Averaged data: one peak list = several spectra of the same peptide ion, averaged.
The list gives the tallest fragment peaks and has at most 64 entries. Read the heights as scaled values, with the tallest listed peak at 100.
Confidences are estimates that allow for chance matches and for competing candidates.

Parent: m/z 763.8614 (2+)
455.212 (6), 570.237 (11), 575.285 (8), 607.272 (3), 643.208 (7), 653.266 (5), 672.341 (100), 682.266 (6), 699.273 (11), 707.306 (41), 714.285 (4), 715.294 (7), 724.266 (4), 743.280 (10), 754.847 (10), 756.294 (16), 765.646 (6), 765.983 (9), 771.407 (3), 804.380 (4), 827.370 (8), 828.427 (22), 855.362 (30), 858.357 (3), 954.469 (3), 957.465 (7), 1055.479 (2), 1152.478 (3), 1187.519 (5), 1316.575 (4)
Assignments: y5 = 575.29, y6 = 672.34, y7 = 771.41, y8 = 828.43, y9 = 957.47, y11 = 1187.52, y12 = 1316.58, y13++ = 707.31, b4 = 455.21, b5 = 570.24, b6 = 699.27, b7 = 756.29, b8 = 855.36, y10-NH3 = 1055.48, a8 = 827.37, parent-H2O++ = 754.85, int. PEDDEG = 643.21
Potential peptides: {"LPEDDEGVPPTAMR": "very high"}
Mods: none | Chemical formula: C64H103N17O24S | Theoretical neutral mass: 1525.7083 Da | Matched intensity: 81% | Backbone bonds with an ion: 9 of 13 | Order not fixed by the main ion series: P10-R14

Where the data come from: The sample analysed here came from Zea mays. Method used for fragmentation: CID.